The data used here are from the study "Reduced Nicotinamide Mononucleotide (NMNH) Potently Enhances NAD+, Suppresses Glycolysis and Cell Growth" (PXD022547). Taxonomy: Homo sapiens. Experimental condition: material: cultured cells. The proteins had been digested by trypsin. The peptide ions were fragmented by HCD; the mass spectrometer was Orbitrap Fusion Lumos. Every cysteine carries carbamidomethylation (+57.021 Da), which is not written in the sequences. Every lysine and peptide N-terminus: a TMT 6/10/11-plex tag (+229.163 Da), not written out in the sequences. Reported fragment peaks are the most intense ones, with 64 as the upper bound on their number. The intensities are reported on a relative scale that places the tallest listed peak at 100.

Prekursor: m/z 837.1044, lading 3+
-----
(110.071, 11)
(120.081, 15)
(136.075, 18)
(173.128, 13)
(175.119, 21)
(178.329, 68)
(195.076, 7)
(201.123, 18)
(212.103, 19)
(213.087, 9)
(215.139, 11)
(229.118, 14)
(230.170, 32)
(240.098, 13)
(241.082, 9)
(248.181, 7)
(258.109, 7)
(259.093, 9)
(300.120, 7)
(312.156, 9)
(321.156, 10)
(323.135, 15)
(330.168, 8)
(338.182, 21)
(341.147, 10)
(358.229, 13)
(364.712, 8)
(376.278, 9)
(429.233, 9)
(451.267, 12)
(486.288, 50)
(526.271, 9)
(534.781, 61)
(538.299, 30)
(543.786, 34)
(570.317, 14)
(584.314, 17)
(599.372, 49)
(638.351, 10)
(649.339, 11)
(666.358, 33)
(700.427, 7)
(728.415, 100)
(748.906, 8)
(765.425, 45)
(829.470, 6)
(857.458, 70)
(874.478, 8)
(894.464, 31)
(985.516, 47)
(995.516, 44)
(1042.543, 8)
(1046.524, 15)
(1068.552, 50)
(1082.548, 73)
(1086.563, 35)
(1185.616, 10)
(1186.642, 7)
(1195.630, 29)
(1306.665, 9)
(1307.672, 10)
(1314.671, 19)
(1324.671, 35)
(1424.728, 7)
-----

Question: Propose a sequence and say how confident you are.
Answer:
1) QQLEEQTVELSTEVQSLYR - high, 99%

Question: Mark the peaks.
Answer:
136.075 imm(Y)
173.128 int TV-CO
175.119 y1
201.123 int TV
229.118 int VE
230.170 intact tag
240.098 int EQ-H2O
241.082 int EE-H2O
258.109 int EQ
259.093 int EE
312.156 int TVE-H2O
321.156 y2-NH3
330.168 int TVE
338.182 y2
358.229 b1
429.233 int VELS
451.267 y3
486.288 b2
538.299 y4
599.372 b3
666.358 y5
728.415 b4
765.425 y6
857.458 b5
894.464 y7
985.516 b6
995.516 y8
1068.552 b7-H2O
1082.548 y9
1086.563 b7
1195.630 y10
1306.665 y11-H2O
1307.672 y11-H2O isotope
1314.671 b9
1324.671 y11

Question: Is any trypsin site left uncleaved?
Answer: No, none.

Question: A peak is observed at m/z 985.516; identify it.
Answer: What appears at m/z 985.516 is b6, namely the first 6 residues (QQLEEQ), charge 1+.